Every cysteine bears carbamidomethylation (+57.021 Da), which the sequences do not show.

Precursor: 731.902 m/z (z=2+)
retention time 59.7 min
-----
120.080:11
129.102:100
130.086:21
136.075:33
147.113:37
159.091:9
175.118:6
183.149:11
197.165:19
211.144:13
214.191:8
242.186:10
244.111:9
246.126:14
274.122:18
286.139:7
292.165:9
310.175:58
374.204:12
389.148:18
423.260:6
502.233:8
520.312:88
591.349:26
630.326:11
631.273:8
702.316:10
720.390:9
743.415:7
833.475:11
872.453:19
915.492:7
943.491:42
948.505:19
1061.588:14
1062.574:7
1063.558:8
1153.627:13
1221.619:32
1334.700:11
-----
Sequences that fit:
* KICLDLQ[Deamidated]APLYK (prob. 0.99)
Elemental formula: C67H111N15O19S; Theoretical neutral mass: 1461.7901 Da; Intensity explained: 88%; Backbone bonds with an ion: 11 of 11; Organism: Homo sapiens; Measured neutral mass: 1461.789 Da; Order not fixed by the main ion series: none
Fragment assignments:
- y1-18, 129.102
- y1-17, 130.086
- imm(Y), 136.075
- y1, 147.113
- internal PL-28, 183.149
- internal PL, 211.144
- a2, 214.191
- b2, 242.186
- internal IC-28, 246.126
- internal IC, 274.122
- y2-18, 292.165
- y2, 310.175
- internal PLY, 374.204
- internal CLD, 389.148
- y3, 423.260
- internal ICLD, 502.233
- y4, 520.312
- y5, 591.349
- b5, 630.326
- y6, 720.390
- b6, 743.415
- y7, 833.475
- b7, 872.453
- a8, 915.492
- b8, 943.491
- y8, 948.505
- y9, 1061.588
- b10, 1153.627
- y10, 1221.619
- y11, 1334.700

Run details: Sample: Homo sapiens. Conditions of this sample: clinical group: histologically normal; time: adult; material: platelets; extract: SDS-PAGE gel protein fractionation; method: gel fractionation, LTQ Orbitrap Elite; fraction: 22. Proteolysis was carried out with trypsin. Fragmentation | HCD.